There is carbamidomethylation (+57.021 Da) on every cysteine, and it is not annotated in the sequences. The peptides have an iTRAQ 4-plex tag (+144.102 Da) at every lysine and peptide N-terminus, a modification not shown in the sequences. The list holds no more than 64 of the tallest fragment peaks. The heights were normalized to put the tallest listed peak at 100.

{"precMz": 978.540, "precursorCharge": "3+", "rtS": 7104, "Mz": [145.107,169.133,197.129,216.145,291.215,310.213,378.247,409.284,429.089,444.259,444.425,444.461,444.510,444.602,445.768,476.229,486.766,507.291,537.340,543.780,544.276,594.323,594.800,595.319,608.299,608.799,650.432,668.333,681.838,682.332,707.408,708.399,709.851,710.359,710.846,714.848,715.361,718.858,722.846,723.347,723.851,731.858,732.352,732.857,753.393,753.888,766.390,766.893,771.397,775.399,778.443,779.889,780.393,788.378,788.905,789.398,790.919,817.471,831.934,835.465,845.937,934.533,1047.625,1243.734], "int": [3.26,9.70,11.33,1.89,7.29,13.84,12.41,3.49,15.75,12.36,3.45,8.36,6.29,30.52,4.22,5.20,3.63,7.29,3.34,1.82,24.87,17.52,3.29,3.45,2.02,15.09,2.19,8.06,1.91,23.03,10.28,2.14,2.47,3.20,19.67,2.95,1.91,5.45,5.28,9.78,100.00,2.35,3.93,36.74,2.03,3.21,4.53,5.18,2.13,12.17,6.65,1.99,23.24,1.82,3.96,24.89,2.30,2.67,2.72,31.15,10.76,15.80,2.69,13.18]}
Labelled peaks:
291.215,y1 +K
378.247,y2 +S
507.291,y3 +E
594.323,y4 +S
707.408,y5 +L
778.443,y6 +A
835.465,y7 +G
934.533,y8 +V
1047.625,y9 +L
1243.734,y11 +PV
216.145,b1 +A
476.229,b3 +ME
486.766,b6++ +SHK
544.276,b7++ +D
608.799,b8++ +E
682.332,b9++ +F
732.857,b10++ +T
789.398,b11++ +I
845.937,b12++ +I
723.851,b10-H2O++
780.393,b11-H2O++
169.133,internal PV-CO
197.129,internal PV
310.213,internal IPV
409.284,internal PVLV
537.340,internal PVLVGA
145.107,cleaved tag
595.319,y4 isotope
708.399,y5 isotope
Rank 1: AMESHKDEFTIIPVLVGALSESK
How sure: almost certain, 99%
Modified residues: only the fixed ones
Formula: C123[13C]9H217N30[15N]3O39S
Monoisotopic mass: 2932.5945 Da
Species: Homo sapiens
Measured neutral mass: 2932.598 Da
Residues whose order the peaks leave open: M2-E3, S4-K6, P13-V14

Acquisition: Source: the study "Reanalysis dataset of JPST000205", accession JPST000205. The material is from Homo sapiens. Sample conditions: strain: HCT116; material: cells; health: colorectal cancer; itraq mix: metastatic clone (116, 117) vs non-metastatic parent clone (114, 115). The proteins had been digested by trypsin. What were the spectra measured on? LTQ Orbitrap Velos.